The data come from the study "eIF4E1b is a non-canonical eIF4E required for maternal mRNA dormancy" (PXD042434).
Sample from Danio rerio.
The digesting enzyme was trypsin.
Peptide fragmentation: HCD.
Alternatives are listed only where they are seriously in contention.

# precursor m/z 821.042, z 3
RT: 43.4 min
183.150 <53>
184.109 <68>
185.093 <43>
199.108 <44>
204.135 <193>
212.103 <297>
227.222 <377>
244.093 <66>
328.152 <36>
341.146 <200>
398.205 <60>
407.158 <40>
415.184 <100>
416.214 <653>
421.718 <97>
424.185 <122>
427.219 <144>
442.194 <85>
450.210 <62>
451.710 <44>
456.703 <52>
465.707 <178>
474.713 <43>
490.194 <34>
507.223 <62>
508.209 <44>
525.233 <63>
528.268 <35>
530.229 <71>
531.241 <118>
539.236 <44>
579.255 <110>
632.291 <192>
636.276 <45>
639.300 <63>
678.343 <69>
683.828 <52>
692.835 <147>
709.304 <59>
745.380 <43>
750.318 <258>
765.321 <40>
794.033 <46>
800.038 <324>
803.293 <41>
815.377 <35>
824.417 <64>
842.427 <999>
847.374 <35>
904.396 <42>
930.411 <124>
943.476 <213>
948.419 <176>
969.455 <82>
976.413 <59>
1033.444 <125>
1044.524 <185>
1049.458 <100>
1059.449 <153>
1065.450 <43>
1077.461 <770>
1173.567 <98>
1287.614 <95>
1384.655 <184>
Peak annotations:
842.43  y8
1077.46  b11
416.21  y4
212.10  internal PN
750.32  b8
943.48  y9
341.15  internal EPN
204.14  y2
632.29  y6
1044.52  y10
1384.66  y13
465.71  b10-H2O^2
948.42  b10
1059.45  b11-H2O
692.84  y13^2
427.22  internal PLTD
930.41  b10-H2O
424.19  b9^2
531.24  y5
579.26  b5
415.18  b9-H2O^2
1173.57  y11
421.72  y8^2
1287.61  y12
442.19  internal TEPN
530.23  b11-H2O^2
184.11  internal PN-CO
244.09  internal NE
824.42  y8-H2O
639.30  internal PLTDPD
450.21  b4
398.21  y4-H2O
709.30  b14^2
683.83  y13-H2O^2
636.28  b6
199.11  b2
539.24  b11^2
745.38  y7
474.71  b10^2
328.15  internal PTE
847.37  b9
815.38  prec-NH3^3
Leading candidate: TPNHEGGGPTEPNETTPLTDPDGK
Estimated probability: 0.99
Next best: none
Theoretical neutral mass: 2460.1041 Da
Observed mass: 2460.104 Da